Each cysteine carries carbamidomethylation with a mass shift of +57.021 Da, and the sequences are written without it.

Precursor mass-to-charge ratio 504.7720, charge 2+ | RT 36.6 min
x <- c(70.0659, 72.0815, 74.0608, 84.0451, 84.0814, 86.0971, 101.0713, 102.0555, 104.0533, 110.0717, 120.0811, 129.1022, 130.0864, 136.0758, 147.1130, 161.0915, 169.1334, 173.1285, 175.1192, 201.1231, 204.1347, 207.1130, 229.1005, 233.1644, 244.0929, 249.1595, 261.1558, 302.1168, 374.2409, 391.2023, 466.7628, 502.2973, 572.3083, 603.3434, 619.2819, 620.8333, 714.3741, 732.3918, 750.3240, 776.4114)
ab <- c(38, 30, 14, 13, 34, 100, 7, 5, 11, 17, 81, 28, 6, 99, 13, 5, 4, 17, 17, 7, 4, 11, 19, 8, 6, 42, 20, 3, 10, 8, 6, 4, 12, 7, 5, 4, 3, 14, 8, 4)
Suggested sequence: YIETGALGGK
Certainty: 0.99
Theoretical neutral mass: 1007.5288 Da
Precursor error: +0.7 ppm
Cleavages seen: 7 of 9
Observed mass: 1007.529 Da
Residues the ladder does not order: Y1-I2, G5-A6
Peak assignments: imm(T) 74.0608, imm(E-H2O) 84.0451, imm(K-NH3) 84.0814, imm(L/I) 86.0971, imm(E) 102.0555, y1-H2O 129.1022, y1-NH3 130.0864, imm(Y) 136.0758, y1 147.1130, y2 204.1347, a2 249.1595, y3 261.1558, y4 374.2409, y6 502.2973, y7 603.3434, y8-H2O 714.3741, y8 732.3918

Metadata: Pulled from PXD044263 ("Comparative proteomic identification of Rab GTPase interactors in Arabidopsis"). The sample is from Arabidopsis thaliana. The digesting enzyme was trypsin. Source instrument: Q Exactive.